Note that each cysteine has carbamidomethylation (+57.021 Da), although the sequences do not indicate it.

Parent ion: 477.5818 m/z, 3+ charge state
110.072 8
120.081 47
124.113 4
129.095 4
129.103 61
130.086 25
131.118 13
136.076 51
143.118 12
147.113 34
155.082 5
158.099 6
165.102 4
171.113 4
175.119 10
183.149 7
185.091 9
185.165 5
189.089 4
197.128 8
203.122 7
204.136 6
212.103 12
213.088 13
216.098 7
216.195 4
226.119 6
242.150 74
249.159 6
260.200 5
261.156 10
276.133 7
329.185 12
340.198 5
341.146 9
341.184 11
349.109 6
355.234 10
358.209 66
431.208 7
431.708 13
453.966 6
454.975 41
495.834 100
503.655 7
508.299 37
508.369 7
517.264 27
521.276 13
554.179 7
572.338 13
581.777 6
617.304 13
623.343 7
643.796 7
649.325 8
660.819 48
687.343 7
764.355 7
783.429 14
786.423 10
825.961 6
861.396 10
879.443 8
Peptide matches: {"LQIQSPDQYPNK": 0.99}
PTMs: none
Mass error: +2.4 ppm
Share of listed intensity explained: 39%
Order taken from the database: L1-Q2, Q4-S5
Peak identities: 129.10 -> y1-H2O; 130.09 -> y1-NH3; 136.08 -> Y immonium; 147.11 -> y1; 242.15 -> b2; 261.16 -> y2; 329.19 -> internal-IQS; 340.20 -> y3-H2O; 341.15 -> internal-PDQ; 341.18 -> y3-NH3; 355.23 -> b3; 358.21 -> y3; 431.21 -> y7 2+; 521.28 -> y4; 649.33 -> y5; 764.36 -> y6

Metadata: Sample: Homo sapiens. Precursor fragmentation: HCD.